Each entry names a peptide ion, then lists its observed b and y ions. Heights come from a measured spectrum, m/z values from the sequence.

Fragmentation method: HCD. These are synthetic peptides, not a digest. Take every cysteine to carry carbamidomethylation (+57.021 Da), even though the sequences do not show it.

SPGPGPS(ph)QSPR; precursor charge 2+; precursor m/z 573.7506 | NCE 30
175.119	7	y1
185.092	16	b2
242.114	14	b3
272.172	100	y2
376.160	9	y6 2+
396.188	7	b5
453.197	48	y8 2+
481.708	39	y9 2+
487.262	30	y4
530.235	30	y10 2+
751.313	18	y6
808.335	23	y7
905.388	13	y8
962.409	26	y9

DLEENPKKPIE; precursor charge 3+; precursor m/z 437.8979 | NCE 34
148.060	100	y1
229.118	25	b2
261.145	17	y2
356.224	42	y6 2+
358.197	38	y3
413.245	29	y7 2+
477.766	33	y8 2+
486.292	21	y4
542.288	92	y9 2+
598.830	4	y10 2+
614.387	4	y5
711.440	33	y6
825.483	4	y7

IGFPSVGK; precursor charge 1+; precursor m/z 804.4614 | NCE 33
147.113	3	y1
171.113	2	b2
204.134	15	y2
303.203	18	y3
318.181	9	b3
390.235	10	y4
415.234	3	b4
487.287	100	y5
502.266	4	b5
601.334	9	b6
634.356	16	y6
658.356	2	b7
691.377	9	y7

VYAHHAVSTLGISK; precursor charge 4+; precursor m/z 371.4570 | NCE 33
147.113	28	y1
174.118	2	y3 2+
202.629	1	y4 2+
234.145	100	y2
263.139	11	b2
304.651	6	b5 2+
340.169	22	b6 2+
347.229	10	y3
389.703	12	b7 2+
404.250	67	y4
433.219	5	b8 2+
471.235	6	b4
483.743	1	b9 2+
517.334	4	y5
608.294	14	b5
679.331	32	b6
778.399	8	b7
865.432	1	b8

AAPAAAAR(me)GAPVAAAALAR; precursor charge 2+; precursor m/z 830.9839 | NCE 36
175.119	57	y1
240.134	38	b3
246.156	14	y2
311.171	35	b4
359.240	6	y3
382.208	29	b5
453.246	22	b6
509.793	30	b12 2+
524.283	6	b7
545.312	36	b13 2+
569.346	4	y12 2+
580.830	29	b14 2+
616.349	17	b15 2+
694.399	14	b8
751.421	29	b9
822.458	100	b10
839.510	54	y9
910.547	14	y10
967.568	82	y11
1160.653	8	b14
1302.728	14	b16
1486.849	17	b18